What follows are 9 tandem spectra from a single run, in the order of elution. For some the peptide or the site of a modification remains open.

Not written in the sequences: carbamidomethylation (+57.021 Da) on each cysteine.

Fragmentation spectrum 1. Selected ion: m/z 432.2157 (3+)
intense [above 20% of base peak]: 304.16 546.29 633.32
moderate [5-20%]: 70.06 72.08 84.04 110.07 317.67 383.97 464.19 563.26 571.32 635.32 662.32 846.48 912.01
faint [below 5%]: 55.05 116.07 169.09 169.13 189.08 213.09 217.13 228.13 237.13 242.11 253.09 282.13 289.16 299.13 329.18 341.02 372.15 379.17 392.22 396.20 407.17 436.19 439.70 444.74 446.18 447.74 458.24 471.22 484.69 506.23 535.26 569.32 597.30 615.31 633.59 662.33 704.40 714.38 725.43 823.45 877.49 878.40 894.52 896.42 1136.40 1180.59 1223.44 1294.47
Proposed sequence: GGT(-h2o)EHVVSEIER (55%); alternatively GGTE(-h2o)HVVSEIER (35%)
Matched peaks (top candidate):
mz,ion
213.09,int(T(-h2o)E)
282.13,b6 2+
304.16,y2
407.17,int(GT(-h2o)EH)
436.19,a5
439.70,b9 2+
446.18,b5-H2O
464.19,b5
535.26,a6
546.29,y4
563.26,b6
615.31,y5-H2O
633.32,y5
662.32,b7
714.38,y6-H2O
878.40,b9
1180.59,y10

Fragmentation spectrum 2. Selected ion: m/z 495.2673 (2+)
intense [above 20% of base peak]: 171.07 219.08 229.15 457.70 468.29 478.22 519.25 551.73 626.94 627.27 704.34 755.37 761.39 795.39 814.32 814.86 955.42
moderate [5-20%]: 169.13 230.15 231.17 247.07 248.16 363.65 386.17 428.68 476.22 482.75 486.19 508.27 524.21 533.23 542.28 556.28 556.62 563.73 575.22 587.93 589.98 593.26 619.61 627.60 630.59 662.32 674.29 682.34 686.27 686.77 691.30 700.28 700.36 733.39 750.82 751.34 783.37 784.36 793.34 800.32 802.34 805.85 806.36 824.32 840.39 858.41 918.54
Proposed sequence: ALQEGYVPI (25%)
Matched peaks:
mz,ion
229.15,y2
662.32,b6
733.39,a7
761.39,b7

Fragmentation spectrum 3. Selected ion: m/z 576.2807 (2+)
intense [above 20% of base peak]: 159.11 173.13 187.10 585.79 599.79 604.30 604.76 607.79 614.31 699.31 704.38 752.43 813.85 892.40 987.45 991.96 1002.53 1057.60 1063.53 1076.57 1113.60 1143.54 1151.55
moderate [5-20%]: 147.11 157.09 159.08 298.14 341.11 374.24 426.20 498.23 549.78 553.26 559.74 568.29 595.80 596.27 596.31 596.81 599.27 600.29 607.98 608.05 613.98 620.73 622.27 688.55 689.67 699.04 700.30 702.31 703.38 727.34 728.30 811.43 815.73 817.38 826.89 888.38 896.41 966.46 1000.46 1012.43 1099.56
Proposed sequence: unidentified

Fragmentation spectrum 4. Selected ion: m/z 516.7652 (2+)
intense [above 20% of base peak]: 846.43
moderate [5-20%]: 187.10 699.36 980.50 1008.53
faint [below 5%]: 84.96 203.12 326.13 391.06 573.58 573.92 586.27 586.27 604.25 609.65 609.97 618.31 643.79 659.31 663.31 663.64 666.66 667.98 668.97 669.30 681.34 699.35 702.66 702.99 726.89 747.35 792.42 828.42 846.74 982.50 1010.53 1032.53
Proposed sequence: EVDLELFPA (40%)
Matched peaks:
mz,ion
187.10,y2
326.13,b3-H2O
586.27,b5
681.34,b6-H2O
699.36,b6
828.42,b7-H2O
846.43,b7
1032.53,p

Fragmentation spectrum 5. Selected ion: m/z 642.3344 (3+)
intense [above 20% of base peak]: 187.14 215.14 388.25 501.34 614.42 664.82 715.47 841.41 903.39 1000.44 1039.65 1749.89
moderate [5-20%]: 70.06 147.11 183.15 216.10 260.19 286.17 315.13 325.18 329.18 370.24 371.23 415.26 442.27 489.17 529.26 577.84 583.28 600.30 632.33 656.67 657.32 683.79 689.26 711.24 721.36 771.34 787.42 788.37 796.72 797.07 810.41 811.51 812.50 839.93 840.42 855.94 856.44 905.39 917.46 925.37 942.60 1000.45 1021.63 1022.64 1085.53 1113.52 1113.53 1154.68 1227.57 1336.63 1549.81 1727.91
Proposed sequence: unknown

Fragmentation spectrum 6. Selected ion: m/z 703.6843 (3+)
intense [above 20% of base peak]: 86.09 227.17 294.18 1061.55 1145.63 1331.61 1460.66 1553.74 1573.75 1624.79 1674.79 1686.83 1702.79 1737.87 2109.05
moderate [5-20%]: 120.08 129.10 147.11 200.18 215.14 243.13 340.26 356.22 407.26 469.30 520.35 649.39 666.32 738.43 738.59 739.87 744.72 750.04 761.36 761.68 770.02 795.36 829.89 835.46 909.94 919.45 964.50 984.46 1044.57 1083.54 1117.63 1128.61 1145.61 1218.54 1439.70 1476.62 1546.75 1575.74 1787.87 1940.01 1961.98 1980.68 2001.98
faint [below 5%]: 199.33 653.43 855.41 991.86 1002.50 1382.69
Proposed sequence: unassigned

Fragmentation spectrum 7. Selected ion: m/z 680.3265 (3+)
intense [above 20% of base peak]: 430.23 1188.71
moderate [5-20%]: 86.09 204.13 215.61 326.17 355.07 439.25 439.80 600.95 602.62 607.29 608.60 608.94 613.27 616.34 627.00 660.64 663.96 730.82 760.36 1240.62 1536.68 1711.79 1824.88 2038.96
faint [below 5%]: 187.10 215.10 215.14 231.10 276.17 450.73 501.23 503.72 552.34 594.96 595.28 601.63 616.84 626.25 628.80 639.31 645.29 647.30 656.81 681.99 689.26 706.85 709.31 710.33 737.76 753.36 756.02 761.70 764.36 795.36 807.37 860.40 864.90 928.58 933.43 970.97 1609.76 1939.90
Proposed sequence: no peptide assigned

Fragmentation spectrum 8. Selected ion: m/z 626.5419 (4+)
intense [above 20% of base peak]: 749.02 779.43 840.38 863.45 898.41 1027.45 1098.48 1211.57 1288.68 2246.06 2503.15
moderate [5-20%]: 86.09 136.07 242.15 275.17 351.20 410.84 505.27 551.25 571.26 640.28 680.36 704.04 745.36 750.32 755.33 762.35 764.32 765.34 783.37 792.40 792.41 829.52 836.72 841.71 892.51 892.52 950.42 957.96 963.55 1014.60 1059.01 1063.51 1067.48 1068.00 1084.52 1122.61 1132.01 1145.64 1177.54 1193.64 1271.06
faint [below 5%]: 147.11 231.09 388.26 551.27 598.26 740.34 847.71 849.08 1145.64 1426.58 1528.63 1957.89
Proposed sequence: IQETLTDDNFPNTIAGAISWMK + a calcium ion in place of two protons (+37.947 Da) (site open) (40%)
Matched peaks:
mz,ion
147.11,y1
242.15,b2
551.27,y4
792.41,y7
863.45,y8
1288.68,y12
1426.58,b12
2503.15,p

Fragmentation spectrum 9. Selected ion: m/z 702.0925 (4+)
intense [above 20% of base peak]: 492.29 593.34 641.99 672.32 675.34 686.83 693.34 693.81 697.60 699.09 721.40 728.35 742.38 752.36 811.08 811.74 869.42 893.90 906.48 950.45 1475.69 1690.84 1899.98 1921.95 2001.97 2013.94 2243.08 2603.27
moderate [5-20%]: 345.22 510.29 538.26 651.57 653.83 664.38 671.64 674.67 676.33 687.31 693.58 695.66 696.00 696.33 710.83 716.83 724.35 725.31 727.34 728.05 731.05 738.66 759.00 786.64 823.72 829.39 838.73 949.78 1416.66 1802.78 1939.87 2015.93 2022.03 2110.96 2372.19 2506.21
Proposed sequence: TTPDGNIEPPINPVTMALNAGATFVAR, carrying a calcium ion in place of two protons (+37.947 Da) at an undetermined site (40%)
Matched peaks:
mz,ion
345.22,y3
492.29,y4
510.29,y10 2+
593.34,y5
664.38,y6
697.60,p-H2O 4+
721.40,y7
906.48,y9
2013.94,b19
2506.21,y24
2603.27,y25

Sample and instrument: In terms of species, the sample is from Cuniculiplasma divulgatum. Recorded for this sample: strain: S5 (JCM 30642T); material: cells; medium: modified DSMZ medium 88. Digest: trypsin.